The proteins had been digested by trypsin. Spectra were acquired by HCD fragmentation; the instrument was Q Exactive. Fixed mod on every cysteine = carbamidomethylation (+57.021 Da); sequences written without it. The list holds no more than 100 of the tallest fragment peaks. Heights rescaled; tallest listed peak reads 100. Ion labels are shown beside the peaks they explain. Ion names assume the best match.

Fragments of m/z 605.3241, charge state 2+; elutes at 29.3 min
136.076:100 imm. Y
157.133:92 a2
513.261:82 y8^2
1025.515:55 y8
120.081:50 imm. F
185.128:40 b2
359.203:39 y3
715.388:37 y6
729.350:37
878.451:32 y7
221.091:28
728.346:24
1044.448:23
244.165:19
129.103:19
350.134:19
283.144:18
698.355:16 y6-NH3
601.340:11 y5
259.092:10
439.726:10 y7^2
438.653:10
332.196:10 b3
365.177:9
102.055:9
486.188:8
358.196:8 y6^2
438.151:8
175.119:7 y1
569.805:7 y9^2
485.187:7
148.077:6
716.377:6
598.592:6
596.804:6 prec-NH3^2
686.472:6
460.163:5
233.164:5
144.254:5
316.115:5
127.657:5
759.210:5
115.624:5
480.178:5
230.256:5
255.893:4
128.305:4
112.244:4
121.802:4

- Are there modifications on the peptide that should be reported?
  Negative.

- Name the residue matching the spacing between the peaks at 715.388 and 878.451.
  Measured gap 163.063 versus residue mass 163.063: a match to tyrosine (Y).

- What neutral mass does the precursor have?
  1208.634 Da, from (m/z − 1.00728) × 2.

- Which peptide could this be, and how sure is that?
  AIFYNNKPSR
Confidence in the match: 99%

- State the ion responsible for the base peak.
  The annotation at m/z 136.076 is imm. Y, which stands for the immonium ion of tyrosine.

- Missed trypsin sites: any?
  It has none.

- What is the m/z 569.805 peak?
  m/z 569.805 is y9^2: the last 9 residues (IFYNNKPSR), charge 2+.

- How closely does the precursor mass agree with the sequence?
  The error is +2.8 ppm, given a calculated m/z of 605.3224.